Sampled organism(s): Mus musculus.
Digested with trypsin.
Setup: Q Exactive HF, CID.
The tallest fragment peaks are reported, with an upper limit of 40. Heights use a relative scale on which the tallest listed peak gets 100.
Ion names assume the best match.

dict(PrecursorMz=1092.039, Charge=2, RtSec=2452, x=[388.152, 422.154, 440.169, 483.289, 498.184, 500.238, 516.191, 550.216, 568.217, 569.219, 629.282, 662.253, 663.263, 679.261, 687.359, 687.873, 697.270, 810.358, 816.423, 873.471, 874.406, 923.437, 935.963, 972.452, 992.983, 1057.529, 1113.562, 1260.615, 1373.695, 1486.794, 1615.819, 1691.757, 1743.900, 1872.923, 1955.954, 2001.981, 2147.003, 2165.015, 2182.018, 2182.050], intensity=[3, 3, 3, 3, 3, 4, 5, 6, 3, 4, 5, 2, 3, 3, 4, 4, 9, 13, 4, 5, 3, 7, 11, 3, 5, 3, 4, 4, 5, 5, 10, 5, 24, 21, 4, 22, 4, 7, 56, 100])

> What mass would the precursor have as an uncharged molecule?
2182.063 Da, from (m/z − 1.00728) × 2.

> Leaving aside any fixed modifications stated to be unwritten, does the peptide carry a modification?
Nope.

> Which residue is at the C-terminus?
Tyrosine (Y)

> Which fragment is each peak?
y3-18: 422.154
y3: 440.169
b4: 483.289
internal LEQE: 500.238
y4-18: 550.216
y4: 568.217
y5-18: 679.261
b11(2+): 687.359
y5: 697.270
y6: 810.358
y7: 923.437
b16-17(2+): 992.983
b9: 1113.562
b10: 1260.615
b11: 1373.695
b12: 1486.794
b13: 1615.819
b14: 1743.900
b15: 1872.923
b16: 2001.981

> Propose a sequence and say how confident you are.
{"LQQLFNHTMFILEQEEY": "secure"}

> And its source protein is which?
Myosin-10 (Myh10, Q61879), residues 483 to 499; the same sequence is also encoded elsewhere (other genes: 2).

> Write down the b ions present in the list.
b4, b9, b10, b11, b12, b13, b14, b15 and b16.

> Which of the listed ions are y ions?
y3, y4, y5, y6 and y7.